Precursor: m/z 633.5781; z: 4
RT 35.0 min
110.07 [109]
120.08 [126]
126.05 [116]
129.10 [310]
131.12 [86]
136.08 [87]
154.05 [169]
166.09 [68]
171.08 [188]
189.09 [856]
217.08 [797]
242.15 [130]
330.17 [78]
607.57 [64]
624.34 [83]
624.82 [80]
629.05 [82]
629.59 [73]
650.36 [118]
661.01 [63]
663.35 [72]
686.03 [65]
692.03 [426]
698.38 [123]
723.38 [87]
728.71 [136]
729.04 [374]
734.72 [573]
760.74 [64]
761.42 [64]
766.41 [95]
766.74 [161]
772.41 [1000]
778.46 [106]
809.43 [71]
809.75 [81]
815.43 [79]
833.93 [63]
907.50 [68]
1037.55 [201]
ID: SELQSQVRYKEEFEKNKGKGF
Probability: 0.90
Mods: none | Formula: C112H175N31O36 | Theoretical neutral mass: 2530.2816 Da | Error: +0.7 ppm | Share of listed intensity explained: 62% | Cleavages seen: 8 of 20 | Protein match: LIM and SH3 domain protein 1 (LASP1, Q14847) | Residues: 78-98 | Neutral mass: 2530.283 Da
Interpreted peaks: 120.08 F immonium, 136.08 Y immonium, 166.09 y1, 189.09 a2, 217.08 b2, 242.15 internal-LQ, 330.17 b3, 650.36 y6, 692.03 y17^3+, 734.72 y18^3+, 772.41 y19^3+, 778.46 y7, 815.43 y20^3+, 907.50 y8, 1037.55 y17^2+

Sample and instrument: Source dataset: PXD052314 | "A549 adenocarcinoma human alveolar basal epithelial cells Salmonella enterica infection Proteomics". Organisms in this study: Escherichia coli and Homo sapiens. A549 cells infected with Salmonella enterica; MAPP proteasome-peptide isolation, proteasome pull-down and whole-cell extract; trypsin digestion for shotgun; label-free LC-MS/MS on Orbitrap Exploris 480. The sample: strain: A549; material: cells. The spectra come from peptides that were not subjected to protease digestion. Recorded with HCD fragmentation (instrument: Orbitrap Exploris 480).